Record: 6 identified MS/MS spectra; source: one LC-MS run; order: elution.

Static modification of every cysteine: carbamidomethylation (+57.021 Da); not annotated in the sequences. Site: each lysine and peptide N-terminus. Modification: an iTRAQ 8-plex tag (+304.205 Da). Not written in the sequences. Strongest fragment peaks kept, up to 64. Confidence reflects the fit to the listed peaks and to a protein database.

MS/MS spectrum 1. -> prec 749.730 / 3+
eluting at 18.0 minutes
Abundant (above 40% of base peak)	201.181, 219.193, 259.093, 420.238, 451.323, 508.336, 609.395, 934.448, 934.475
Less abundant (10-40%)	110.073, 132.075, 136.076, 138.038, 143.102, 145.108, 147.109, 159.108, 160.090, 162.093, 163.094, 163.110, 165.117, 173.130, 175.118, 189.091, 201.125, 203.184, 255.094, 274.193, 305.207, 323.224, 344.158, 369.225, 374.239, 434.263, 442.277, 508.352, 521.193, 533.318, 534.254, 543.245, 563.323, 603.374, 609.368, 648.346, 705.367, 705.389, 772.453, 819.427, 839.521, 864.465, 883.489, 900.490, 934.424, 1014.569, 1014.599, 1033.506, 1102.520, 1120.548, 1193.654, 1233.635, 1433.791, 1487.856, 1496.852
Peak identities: 136.076 (Imm-Y), 420.238 (b1+), 451.323 (y1+), 508.336 (y2+), 533.318 (b2+), 609.395 (y3+), 648.346 (b3+), 705.367 (b4+), 772.453 (y4+), 819.427 (b5+), 883.489 (y5-NH3+), 934.448 (b6+), 1014.569 (y6+), 1033.506 (b7+), 1102.520 (b8-H2O+), 1120.548 (b8+), 1233.635 (b9+)
Interpretation: DIN[+0.9840]GNDVSLNQYTGK (secure, 98%)
From protein: Glutathione peroxidase (Ahy_B03g062450, A0A444ZUB3)

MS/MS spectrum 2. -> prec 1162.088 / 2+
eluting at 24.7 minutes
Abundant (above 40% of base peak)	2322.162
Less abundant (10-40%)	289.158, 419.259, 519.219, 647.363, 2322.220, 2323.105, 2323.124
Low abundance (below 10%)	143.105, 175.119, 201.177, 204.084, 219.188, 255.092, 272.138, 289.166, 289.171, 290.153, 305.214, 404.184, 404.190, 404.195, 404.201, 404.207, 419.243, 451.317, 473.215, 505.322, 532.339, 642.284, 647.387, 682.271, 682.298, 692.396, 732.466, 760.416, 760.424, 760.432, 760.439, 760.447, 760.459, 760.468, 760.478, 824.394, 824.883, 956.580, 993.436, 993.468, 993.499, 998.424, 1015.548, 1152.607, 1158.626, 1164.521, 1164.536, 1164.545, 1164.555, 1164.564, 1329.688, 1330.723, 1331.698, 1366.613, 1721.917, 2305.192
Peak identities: 175.119 (y1+), 272.138 (y2-NH3+), 289.166 (y2+), 305.214 (whole tag), 404.190 (y3+), 419.259 (b1+), 519.219 (y4+), 532.339 (b2+), 647.363 (b3+), 682.271 (y5+), 760.447 (b4+), 956.580 (b6+), 993.468 (y8+), 1158.626 (b8+), 1164.521 (y10+), 1329.688 (b10+), 1366.613 (y12+), 2322.162 (parent+)
Interpretation: NIDLPVSDGNPTIYN[+0.9840]DNR with an M+1 precursor (probable, 90%)

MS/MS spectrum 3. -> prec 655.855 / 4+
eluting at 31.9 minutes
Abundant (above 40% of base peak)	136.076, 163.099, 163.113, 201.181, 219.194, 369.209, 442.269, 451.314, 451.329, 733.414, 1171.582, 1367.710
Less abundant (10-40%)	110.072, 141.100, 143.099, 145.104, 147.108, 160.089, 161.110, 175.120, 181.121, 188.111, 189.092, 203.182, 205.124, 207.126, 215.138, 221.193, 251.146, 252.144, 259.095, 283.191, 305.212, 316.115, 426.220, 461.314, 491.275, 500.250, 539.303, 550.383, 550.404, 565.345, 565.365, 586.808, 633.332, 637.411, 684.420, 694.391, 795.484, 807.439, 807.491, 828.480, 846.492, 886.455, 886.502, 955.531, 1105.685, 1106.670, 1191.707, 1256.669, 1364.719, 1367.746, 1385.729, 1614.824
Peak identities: 110.072 (Imm-H), 305.212 (whole tag), 316.115 (DEA internal), 442.269 (b1+), 451.314 (y1+), 491.275 (b6-H2O++), 565.365 (y2+), 694.391 (y3+), 807.491 (y4+), 886.455 (b5+), 1171.582 (b8+), 1367.710 (b10-H2O+), 1385.729 (b10+)
Interpretation: HLEN[+0.9840]SLDGLTIDEALENK (probable, 85%); alternatively something else (outside chance, 15%)

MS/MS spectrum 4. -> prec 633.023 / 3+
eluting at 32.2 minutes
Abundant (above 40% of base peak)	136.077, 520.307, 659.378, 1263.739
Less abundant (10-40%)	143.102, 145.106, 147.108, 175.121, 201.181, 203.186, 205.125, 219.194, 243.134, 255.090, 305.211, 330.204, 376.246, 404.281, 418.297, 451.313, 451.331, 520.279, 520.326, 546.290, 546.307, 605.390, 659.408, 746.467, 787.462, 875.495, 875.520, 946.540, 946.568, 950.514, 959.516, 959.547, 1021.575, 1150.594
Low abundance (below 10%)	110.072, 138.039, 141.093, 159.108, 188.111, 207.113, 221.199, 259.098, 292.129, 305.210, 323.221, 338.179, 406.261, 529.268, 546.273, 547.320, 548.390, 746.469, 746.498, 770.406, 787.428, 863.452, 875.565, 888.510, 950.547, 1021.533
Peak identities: 136.077 (Imm-Y), 175.121 (y1+), 305.211 (whole tag), 406.261 (b1+), 520.307 (b2+), 529.268 (y5-NH3+), 546.307 (y5+), 605.390 (a3+), 659.378 (y6+), 746.469 (b4+), 770.406 (y7-NH3+), 787.428 (y7+), 875.520 (b5+), 946.540 (b6+), 950.514 (y8+), 1021.533 (y9+), 1150.594 (y10+)
Interpretation: TNILEAYQIGQSVR with an M+1 precursor (secure, 99%)

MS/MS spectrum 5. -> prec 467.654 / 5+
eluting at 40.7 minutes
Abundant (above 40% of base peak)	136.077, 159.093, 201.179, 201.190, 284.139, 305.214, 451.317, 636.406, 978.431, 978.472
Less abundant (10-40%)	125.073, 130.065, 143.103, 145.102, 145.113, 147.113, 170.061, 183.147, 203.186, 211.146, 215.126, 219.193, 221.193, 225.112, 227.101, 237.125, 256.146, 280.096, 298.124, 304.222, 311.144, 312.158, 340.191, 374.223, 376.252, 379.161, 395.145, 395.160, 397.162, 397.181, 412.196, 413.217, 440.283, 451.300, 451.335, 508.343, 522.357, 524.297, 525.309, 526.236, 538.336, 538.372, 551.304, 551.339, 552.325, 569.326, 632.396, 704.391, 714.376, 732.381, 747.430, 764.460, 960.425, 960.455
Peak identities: 136.077 (Imm-Y), 159.093 (Imm-W), 305.214 (whole tag), 312.158 (DVP internal), 374.223 (y4-NH3++), 412.196 (PWQ internal), 440.283 (a1+), 451.317 (y1+), 522.357 (y2+), 524.297 (y6++), 551.304 (b2-H2O+), 569.326 (b2+), 636.406 (y3+), 704.391 (a3+), 714.376 (b3-H2O+), 732.381 (b3+), 747.430 (y4-NH3+), 764.460 (y4+), 960.455 (b5-H2O+), 978.472 (b5+)
Interpretation: YTYMDVPIPWQNAK (secure, 99%)
From protein: Tyrosinase copper-binding domain-containing protein (Ahy_B03g063277, A0A444ZWV1)

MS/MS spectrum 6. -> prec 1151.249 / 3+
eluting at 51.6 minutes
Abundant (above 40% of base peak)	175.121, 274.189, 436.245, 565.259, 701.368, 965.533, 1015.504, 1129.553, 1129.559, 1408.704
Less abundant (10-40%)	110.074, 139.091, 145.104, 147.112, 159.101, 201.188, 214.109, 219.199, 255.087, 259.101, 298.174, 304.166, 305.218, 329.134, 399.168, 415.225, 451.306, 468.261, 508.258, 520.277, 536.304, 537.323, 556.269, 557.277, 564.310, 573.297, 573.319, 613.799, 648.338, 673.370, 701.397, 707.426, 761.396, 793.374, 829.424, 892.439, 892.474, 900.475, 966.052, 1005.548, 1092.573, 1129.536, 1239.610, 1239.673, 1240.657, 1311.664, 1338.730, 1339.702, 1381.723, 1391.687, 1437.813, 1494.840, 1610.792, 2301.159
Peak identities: 110.074 (Imm-H), 175.121 (y1+), 274.189 (y2+), 415.225 (b5++), 436.245 (b1+), 508.258 (b7++), 556.269 (y5-NH3+), 557.277 (y5-NH3+ isotope), 564.310 (b3+), 573.297 (y5+), 613.799 (b9++), 701.368 (b4+), 761.396 (b12-H2O++), 793.374 (y7+), 829.424 (b5+), 892.439 (y8+), 900.475 (b6+), 1005.548 (y9+), 1015.504 (b7+), 1092.573 (y10+), 1129.536 (b8+), 1311.664 (y25++), 1338.730 (y12+), 1408.704 (b11-H2O+)
Interpretation: MGAHQADNPLSLASNSDVVFSIVGYPSDVR with an M+1 precursor (probable, 85%); alternatively MGAHQADNPLSLASN[+0.9840]SDVVFSIVGYPSDVR (outside chance, 10%)
Either deamidation, or the instrument picked a heavier isotope.
From protein: 3-hydroxyisobutyrate dehydrogenase-like 1, mitochondrial (Ahy_A03g014502, A0A445DY80)

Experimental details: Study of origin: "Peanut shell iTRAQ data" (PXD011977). The sample was obtained from Arachis hypogaea. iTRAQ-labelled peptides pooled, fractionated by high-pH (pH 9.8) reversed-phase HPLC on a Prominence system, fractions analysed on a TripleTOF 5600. The sample: run type: fraction series; material: shell; extract: high-pH reversed-phase peptide fraction; itraq channels: mixed treatment conditions. The proteins had been digested by trypsin. Note that the instrument was TripleTOF 5600.